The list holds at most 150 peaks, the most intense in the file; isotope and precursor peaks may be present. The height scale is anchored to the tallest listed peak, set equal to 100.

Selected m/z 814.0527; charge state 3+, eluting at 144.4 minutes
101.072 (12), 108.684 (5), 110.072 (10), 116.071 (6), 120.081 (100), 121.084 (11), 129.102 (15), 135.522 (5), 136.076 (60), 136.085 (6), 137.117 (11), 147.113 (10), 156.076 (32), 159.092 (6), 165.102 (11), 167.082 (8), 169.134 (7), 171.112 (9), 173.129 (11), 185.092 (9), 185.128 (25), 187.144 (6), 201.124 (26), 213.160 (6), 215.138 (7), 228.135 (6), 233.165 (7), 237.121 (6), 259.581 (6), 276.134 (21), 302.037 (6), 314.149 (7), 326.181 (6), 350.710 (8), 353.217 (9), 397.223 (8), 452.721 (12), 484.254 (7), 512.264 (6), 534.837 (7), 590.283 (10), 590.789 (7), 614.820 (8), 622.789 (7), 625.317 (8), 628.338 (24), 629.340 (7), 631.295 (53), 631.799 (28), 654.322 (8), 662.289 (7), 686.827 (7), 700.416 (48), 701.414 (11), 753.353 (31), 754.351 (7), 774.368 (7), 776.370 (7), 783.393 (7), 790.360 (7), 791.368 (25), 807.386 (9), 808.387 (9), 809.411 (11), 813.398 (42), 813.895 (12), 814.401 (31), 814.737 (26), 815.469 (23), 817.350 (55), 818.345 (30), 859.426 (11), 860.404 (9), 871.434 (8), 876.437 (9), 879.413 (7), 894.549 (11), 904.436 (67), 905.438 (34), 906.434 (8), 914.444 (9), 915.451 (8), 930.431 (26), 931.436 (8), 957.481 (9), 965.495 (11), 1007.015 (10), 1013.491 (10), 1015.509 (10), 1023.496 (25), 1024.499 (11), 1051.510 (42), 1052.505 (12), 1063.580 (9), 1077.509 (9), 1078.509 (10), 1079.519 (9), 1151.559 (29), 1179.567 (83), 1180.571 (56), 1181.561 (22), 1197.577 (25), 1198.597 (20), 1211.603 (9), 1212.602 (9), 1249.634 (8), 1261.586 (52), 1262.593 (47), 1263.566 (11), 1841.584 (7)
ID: FRC[Carbamidomethyl]PETLFQPSFIGM[Oxidation]ESAGIH [0.99]
PTMs: carbamidomethylation on C3 and oxidation on M15 | Elemental formula: C109H162N28O32S2 | Precursor mass error: +0.5 ppm | Explained intensity: 51% | Observed mass: 2439.136 Da | Residues whose order the peaks leave open: F1-L7, P10-S11, G14-M15, G19-I20
Interpreted peaks:
Q immonium 101.072
H immonium 110.072
F immonium 120.081
F immonium iso1 121.084
y1 156.076
int(PS-H2O) 167.082
int(IG) 171.112
int(PS) 185.092
int(TL-CO) 187.144
int(TL) 215.138
int(FQ) 276.134
y3 326.181
y4 397.223
b7²⁺ 452.721
y5 484.254
b9²⁺ 590.283
b9²⁺ iso1 590.789
y12²⁺ 631.295
y12²⁺ iso1 631.799
y13-NH3²⁺ 686.827
y8-CH4SO 753.353
y8-CH4SO iso1 754.351
y8 817.350
a7 876.437
b7 904.436
b7 iso1 905.438
b7 iso2 906.434
b15²⁺ 914.444
y9 930.431
y9 iso1 931.436
b8 1051.510
b8 iso1 1052.505
y10 1077.509
y10 iso1 1078.509
y10 iso2 1079.519
a9 1151.559
b9 1179.567
b9 iso1 1180.571
y12 1261.586
y12 iso1 1262.593

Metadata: Biological source: Homo sapiens. The sample: material: prostate tissue, FFPE radical prostatectomy; extract: whole cell protein extract, FASP digest; method: super-SILAC spike-in, SAX fractionation, Q Exactive. How were the ions fragmented? By HCD.